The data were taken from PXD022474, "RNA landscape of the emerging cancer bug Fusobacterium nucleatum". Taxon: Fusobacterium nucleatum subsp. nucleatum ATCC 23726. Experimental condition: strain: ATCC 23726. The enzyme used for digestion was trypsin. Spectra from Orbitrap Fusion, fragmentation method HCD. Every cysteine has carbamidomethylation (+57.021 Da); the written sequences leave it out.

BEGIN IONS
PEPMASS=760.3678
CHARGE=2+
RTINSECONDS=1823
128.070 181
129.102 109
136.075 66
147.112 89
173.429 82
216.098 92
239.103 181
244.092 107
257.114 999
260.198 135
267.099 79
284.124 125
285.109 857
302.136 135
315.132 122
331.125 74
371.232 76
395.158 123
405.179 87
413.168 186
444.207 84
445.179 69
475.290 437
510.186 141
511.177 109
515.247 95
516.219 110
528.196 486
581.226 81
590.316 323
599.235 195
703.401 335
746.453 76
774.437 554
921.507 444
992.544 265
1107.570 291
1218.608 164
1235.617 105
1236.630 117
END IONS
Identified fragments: 147.112 is y1 +K, 260.198 is y2 +L, 475.290 is y4 +SQ, 590.316 is y5 +D, 703.401 is y6 +L, 774.437 is y7 +A, 921.507 is y8 +F, 992.544 is y9 +A, 1107.570 is y10 +D, 285.109 is b2 +(+26.02)-EE, 413.168 is b3 +Q, 528.196 is b4 +D, 599.235 is b5 +A, 129.102 is y1-H2O, 371.232 is y3-NH3, 1218.608 is y11-NH3, 267.099 is b2-H2O, 395.158 is b3-H2O, 510.186 is b4-H2O, 581.226 is b5-H2O, 128.070 is a1, 257.114 is a2, 216.098 is SQ internal, 244.092 is QD internal, 315.132 is QDA internal, 331.125 is DSQ internal, 405.179 is DAFA internal, 444.207 is LDSQ internal
Proposed sequence: (+26.02)-EEQDAFALDSQLK (high, 85%)
Modifications: an acetaldehyde adduct on the N-terminus; Theoretical neutral mass: 1518.7202 Da; Precursor mass error: +0.6 ppm; Explained intensity: 85%; Bonds covered: 10 of 12; Protein: Acetyl-CoA C-acetyltransferase (atoB, D5RE94); Position in protein: 174-186; Protein's organism: Fusobacterium nucleatum